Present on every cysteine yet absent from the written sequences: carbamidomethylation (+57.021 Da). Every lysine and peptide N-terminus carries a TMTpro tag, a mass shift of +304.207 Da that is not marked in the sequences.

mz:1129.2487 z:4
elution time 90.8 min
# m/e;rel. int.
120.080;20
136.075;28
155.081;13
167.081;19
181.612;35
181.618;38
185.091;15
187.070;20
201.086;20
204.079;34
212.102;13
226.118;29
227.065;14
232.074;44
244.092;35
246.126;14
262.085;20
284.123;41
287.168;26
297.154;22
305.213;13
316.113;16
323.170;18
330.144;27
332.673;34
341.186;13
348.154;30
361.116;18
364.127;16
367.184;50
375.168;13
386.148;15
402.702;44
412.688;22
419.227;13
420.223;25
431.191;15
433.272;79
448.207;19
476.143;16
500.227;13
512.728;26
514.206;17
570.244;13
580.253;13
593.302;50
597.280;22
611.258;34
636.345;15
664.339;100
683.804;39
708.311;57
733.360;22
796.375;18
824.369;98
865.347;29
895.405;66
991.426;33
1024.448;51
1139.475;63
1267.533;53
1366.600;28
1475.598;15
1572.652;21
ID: QCACAEDQVLDADGVTCLANPSYVPPPQCQPGEFACAN (0.90)
Precursor mass error: -1.3 ppm | Share of listed intensity explained: 62% | Bonds covered: 13 of 37 | Source protein: Prolow-density lipoprotein receptor-related protein 1 (LRP1, Q07954) | Residues: 826-863 | Observed mass: 4512.966 Da | Residues whose order the peaks leave open: L10-V24, P26-Q30, P31-A35, C36-N38
Fragment ions: 364.127 y3 +CAN | 865.347 y8 | 1475.598 y13 | 1572.652 y14 +P | 433.272 b1 +Q | 593.302 b2 +C | 664.339 b3 +A | 824.369 b4 +C | 895.405 b5 +A | 1024.448 b6 +E | 1139.475 b7 +D | 1267.533 b8 +Q | 1366.600 b9 +V | 187.070 y2-NH3 | 636.345 a3 | 796.375 a4 | 244.092 ADG internal | 284.123 PGE internal | 316.113 AED internal | 323.170 PPQ internal | 330.144 PSY-H2O internal | 348.154 PSY internal | 361.116 CAE internal | 375.168 TCL internal | 386.148 PQC internal | 420.223 PPPQ internal | 431.191 PGEF internal | 476.143 CAED internal | 514.206 PQCQ internal | 580.253 PPPQC internal | 611.258 PPQCQ internal | 708.311 PPPQCQ internal | 120.080 immonium F | 136.075 immonium Y | 305.213 tag ion

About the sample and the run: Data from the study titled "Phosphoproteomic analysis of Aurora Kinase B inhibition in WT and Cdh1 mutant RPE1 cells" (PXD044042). Source organism: Homo sapiens. Urea lysis, reduction/alkylation, LysC/trypsin digestion, TMT16 labelling, pooling, Fe-NTA phosphopeptide enrichment, StageTip desalting; hrMS2 on Orbitrap Eclipse (flow-through fractionated by basic reverse phase for RTS-SPS-MS3). Experimental condition: strain: RPE1; material: cells; tmt mix: wild type and Cdh1 mutant, barasertib and untreated. Protease: trypsin. The mass spectrometer used was Orbitrap Eclipse, with HCD as the fragmentation method.